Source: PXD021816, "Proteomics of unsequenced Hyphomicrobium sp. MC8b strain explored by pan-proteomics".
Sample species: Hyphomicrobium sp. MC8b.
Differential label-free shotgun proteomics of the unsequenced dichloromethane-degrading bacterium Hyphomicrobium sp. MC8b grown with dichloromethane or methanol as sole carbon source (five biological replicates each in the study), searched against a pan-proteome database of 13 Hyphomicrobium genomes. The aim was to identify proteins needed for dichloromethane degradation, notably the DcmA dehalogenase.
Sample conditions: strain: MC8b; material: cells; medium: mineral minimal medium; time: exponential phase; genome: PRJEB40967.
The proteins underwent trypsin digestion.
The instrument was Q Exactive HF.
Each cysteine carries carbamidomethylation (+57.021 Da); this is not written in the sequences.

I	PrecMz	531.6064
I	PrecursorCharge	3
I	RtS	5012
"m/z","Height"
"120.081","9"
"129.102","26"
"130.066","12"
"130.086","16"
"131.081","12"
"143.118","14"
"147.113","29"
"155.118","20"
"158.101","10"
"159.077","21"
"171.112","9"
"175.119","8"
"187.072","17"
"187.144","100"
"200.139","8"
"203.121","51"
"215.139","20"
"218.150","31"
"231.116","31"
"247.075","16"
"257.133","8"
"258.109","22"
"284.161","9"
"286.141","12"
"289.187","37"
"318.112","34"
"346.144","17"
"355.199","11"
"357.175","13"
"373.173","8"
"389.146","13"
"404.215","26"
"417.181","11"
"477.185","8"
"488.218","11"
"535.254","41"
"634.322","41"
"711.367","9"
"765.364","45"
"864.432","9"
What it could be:
1) TLSAVDAAVMVMDAAK: 0.99
Mods: none | Molecular formula: C67H117N17O23S2 | Backbone bonds with an ion: 9 of 15 | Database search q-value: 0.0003 | Measured neutral mass: 1591.797 Da | Order taken from the database: T1-L2, S3-A8
Interpreted peaks:
129.102  y1-H2O
130.086  y1-NH3
131.081  internal SA-CO
143.118  internal AV-CO
147.113  y1
159.077  internal SA
171.112  internal AV
187.072  internal DA
187.144  a2
200.139  y2-H2O
203.121  internal VM-CO
215.139  b2
218.150  y2
231.116  internal VM
247.075  internal MD
258.109  internal DAA
284.161  b3-H2O
286.141  internal AVD
289.187  y3
318.112  internal MDA
346.144  internal VMD
355.199  b4-H2O
357.175  internal AVDA
373.173  internal SAVD
389.146  internal MDAA
404.215  y4
417.181  internal VMDA
477.185  internal MVMD
535.254  y5
634.322  y6
711.367  b8-H2O
765.364  y7
864.432  y8